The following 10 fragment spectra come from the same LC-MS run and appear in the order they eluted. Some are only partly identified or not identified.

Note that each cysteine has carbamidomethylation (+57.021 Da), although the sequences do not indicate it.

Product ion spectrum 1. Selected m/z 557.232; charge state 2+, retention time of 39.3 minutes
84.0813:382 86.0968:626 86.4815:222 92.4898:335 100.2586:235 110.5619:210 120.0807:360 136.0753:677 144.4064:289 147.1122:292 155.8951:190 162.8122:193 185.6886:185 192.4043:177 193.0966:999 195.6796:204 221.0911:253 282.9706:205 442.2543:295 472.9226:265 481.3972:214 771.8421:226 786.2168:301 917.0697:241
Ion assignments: a(2) at 193.0966, imm Y at 136.0753, imm K-NH3 at 84.0813, y(1) at 147.1122, b(2) at 221.0911
First choice: GYDAM(ox)SYYK - 90%
Calculated monoisotopic mass: 1112.4485 Da
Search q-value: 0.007

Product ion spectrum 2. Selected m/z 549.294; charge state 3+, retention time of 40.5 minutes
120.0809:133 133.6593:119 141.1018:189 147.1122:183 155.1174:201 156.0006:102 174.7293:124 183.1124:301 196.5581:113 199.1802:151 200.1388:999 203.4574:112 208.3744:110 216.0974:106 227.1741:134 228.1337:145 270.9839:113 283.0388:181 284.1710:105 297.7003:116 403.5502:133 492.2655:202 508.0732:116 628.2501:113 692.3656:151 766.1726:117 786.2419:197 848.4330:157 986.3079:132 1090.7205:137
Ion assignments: a(2) at 200.1388, y(4) at 492.2655, y(1) at 147.1122, y(7) at 848.4330, b(2) at 228.1337, y(2) at 284.1710
First choice: NILLTNEQLDHAHK - 90%
Calculated monoisotopic mass: 1644.8584 Da
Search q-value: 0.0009

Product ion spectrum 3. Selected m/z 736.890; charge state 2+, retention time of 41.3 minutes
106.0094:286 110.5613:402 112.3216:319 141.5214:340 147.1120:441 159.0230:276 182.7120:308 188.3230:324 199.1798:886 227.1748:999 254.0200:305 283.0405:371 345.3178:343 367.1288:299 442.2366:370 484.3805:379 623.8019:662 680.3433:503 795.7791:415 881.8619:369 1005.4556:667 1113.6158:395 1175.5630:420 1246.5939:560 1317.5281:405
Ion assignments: b(2) at 227.1748, a(2) at 199.1798, y(10) at 1005.4556, y(13)²⁺ at 623.8019, y(13) at 1246.5939, y(14)²⁺ at 680.3433, y(1) at 147.1120, y(12) at 1175.5630
First choice: LLAGLEADRADGSGK - 90%
Calculated monoisotopic mass: 1471.7631 Da
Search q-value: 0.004

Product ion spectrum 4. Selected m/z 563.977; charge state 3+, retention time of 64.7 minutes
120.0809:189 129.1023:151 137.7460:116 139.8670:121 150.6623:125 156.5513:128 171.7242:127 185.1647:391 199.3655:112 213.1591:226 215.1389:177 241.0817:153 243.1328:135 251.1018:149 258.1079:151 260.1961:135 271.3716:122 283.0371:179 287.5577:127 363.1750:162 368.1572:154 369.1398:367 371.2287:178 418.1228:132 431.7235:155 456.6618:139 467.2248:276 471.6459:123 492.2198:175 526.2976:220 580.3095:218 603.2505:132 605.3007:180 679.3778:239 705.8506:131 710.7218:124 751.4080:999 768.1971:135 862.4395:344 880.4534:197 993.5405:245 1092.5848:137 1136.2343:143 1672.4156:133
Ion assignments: y(6) at 751.4080, internal VL-CO at 185.1647, b(3)-NH3 at 369.1398, y(7)-H2O at 862.4395, b(4)-H2O at 467.2248, y(8) at 993.5405, b(6)-H2O at 679.3778, internal VL at 213.1591, y(4) at 526.2976, b(5)-H2O at 580.3095, y(7) at 880.4534, internal PQHEL at 605.3007, y(3)-H2O at 371.2287, internal LE-CO at 215.1389, internal EPQH at 492.2198, internal PQH at 363.1750, y(7)-H2O²⁺ at 431.7235, b(3)-H2O at 368.1572, b(2)-NH3 at 241.0817, y(1)-H2O at 129.1023, b(2) at 258.1079, y(2) at 260.1961, internal LE at 243.1328
First choice: QEQVLVLEPQHELK - 99%
Calculated monoisotopic mass: 1688.9097 Da
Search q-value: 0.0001

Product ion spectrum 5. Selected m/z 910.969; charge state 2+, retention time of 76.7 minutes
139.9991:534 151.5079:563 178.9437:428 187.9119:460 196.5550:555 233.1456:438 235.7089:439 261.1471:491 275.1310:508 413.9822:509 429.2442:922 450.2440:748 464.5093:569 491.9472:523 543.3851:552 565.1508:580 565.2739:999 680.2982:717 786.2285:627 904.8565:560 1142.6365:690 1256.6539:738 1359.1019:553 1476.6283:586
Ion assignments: y(4) at 565.2739, y(3) at 450.2440, b(11) at 1256.6539, y(5) at 680.2982
First choice: YLAAQRPLLDDDQFR - 60%; none of these - 40%

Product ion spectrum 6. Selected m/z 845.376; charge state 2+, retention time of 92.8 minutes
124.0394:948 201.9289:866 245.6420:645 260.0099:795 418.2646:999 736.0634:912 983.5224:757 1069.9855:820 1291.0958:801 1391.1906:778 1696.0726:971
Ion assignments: y(4) at 418.2646, y(9) at 983.5224
First choice: GM(ox)SNDDAMSAYITLGK - 55%; none of these - 45%

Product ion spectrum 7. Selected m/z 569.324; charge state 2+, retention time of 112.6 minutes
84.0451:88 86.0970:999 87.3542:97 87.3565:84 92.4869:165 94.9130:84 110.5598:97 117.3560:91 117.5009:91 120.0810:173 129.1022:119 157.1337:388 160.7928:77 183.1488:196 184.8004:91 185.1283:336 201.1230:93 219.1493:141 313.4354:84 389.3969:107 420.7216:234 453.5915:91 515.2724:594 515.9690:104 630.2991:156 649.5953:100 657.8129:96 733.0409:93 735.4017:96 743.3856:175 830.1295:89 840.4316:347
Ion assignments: imm L/I at 86.0970, y(4) at 515.2724, a(2) at 157.1337, y(7) at 840.4316, b(2) at 185.1283, y(7)²⁺ at 420.7216, y(6) at 743.3856, y(5) at 630.2991
First choice: AILPIDGPWR - 99%
Calculated monoisotopic mass: 1136.6342 Da
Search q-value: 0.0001

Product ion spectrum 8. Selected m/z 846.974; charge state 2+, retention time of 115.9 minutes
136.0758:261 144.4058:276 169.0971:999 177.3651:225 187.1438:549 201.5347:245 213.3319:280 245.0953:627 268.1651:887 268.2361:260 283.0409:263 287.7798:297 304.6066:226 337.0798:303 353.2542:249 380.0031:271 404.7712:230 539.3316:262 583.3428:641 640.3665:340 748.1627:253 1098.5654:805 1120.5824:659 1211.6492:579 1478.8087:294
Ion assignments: internal PAV at 268.1651, y(10) at 1098.5654, y(5) at 583.3428, y(11) at 1211.6492, a(2) at 187.1438, y(6) at 640.3665, y(14) at 1478.8087
First choice: TIPAVITEDLGPPLEK - 90%
Calculated monoisotopic mass: 1691.9346 Da
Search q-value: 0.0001

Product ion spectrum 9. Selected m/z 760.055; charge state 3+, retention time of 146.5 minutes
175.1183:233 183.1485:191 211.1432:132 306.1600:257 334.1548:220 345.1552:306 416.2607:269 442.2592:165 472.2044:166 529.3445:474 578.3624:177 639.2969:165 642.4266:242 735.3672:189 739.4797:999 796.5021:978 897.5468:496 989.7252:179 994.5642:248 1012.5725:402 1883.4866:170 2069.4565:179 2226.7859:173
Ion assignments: y(6) at 739.4797, y(7) at 796.5021, y(8) at 897.5468, y(4) at 529.3445, y(9) at 1012.5725, b(4)-H2O at 345.1552, y(3) at 416.2607, internal FW-CO at 306.1600, y(9)-H2O at 994.5642, y(5) at 642.4266, y(1) at 175.1183, internal FW at 334.1548, internal PI-CO at 183.1485, internal PI at 211.1432
First choice: GGFTVFWADDGLDTGPILLQR - 90%
Calculated monoisotopic mass: 2277.1430 Da
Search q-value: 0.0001

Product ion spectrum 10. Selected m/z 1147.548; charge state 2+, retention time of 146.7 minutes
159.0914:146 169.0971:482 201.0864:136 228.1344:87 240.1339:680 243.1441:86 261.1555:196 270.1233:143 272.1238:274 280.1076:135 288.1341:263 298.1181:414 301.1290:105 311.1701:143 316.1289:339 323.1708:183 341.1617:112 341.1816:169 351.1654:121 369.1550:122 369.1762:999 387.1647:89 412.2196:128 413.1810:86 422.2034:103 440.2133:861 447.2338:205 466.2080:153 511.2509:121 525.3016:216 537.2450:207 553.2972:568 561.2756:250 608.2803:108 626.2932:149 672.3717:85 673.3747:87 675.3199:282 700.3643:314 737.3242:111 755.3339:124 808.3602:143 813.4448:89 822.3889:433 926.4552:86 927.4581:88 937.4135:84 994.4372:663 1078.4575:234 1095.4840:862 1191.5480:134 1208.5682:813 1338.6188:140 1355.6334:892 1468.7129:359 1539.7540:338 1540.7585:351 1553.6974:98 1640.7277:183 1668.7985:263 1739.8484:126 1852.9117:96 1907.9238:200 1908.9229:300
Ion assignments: internal PAAE at 369.1762, y(11) at 1355.6334, y(9) at 1095.4840, internal PAAEA at 440.2133, y(10) at 1208.5682, internal APA at 240.1339, y(8) at 994.4372, internal PAAEAL at 553.2972, internal AP at 169.0971, y(6) at 822.3889, b(2)-H2O at 298.1181, y(12) at 1468.7129, y(13) 13C at 1540.7585, b(2) at 316.1289, y(13) at 1539.7540, y(17) 13C at 1908.9229, y(5) at 675.3199, internal AAE at 272.1238, y(14) at 1668.7985, a(2) at 288.1341, y(4) at 561.2756, y(9)-NH3 at 1078.4575, b(5)-H2O at 537.2450, y(3) at 447.2338, y(17) at 1907.9238, y(2) at 261.1555, b(4)-H2O at 466.2080, b(6) at 626.2932, imm W at 159.0914, internal APAA at 311.1701, b(8)-H2O at 808.3602, y(11)-NH3 at 1338.6188, internal AE at 201.0864, y(10)-NH3 at 1191.5480, y(15) at 1739.8484, b(7) at 755.3339, b(3)-H2O at 369.1550, b(7)-H2O at 737.3242, b(6)-H2O at 608.2803, internal NW at 301.1290, b(3) at 387.1647, y(2)-H2O at 243.1441, y(7) at 937.4135
First choice: EWAPAAEALFLTGDFNNWNK - 99%
Calculated monoisotopic mass: 2293.0804 Da
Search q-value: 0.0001

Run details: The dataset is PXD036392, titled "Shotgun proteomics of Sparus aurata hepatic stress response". Sample organism: Sparus aurata. Label-free shotgun proteomics of gilthead seabream liver to characterise the hepatic stress response. Three separate trials (overcrowding, repeated net handling with air exposure, and hypoxia) each compared a control group with a challenged group in triplicate tanks, with two fish sampled per tank. The peptides result from digestion with trypsin. Mass spectrometer used: Q Exactive.